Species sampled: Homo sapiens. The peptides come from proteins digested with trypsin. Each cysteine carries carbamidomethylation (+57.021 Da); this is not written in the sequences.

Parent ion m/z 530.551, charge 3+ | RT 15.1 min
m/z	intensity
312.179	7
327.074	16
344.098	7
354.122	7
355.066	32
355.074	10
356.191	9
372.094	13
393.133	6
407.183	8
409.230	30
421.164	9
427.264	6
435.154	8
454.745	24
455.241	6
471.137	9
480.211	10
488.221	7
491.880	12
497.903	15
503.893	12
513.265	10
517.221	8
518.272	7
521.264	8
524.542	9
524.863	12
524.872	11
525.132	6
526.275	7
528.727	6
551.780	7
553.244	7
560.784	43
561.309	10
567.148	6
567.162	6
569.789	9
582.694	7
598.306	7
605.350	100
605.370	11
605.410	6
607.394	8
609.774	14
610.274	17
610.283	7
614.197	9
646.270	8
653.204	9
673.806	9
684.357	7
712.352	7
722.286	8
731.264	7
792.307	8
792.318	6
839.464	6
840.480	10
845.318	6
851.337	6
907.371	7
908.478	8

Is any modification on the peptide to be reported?
Yes - phosphorylation on Y2 and phosphorylation on S5.

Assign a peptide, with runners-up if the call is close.
#1 QY[Phospho]PDS[Phospho]PHPVPHR - 0.99

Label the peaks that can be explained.
y(5) 605.350, y(10)-H3PO4++ 560.784, b(2)-NH3 355.066, y(3) 409.230, y(8)-H3PO4++ 454.745, y(10)++ iso1 610.274, y(10)++ 609.774, b(2) 372.094, parent-NH3+++ 524.872, b(5)-H3PO4 653.204, internal-PDS[Phospho]PH 614.197, parent-H2O+++ 524.542, y(11)-H2O++ 722.286, y(8)-H3PO4 908.478, a(2) 344.098, b(9)-NH3++ 582.694, y(2) 312.179, y(7) 839.464, b(4)-NH3 567.148

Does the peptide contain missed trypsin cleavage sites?
No missed cleavages.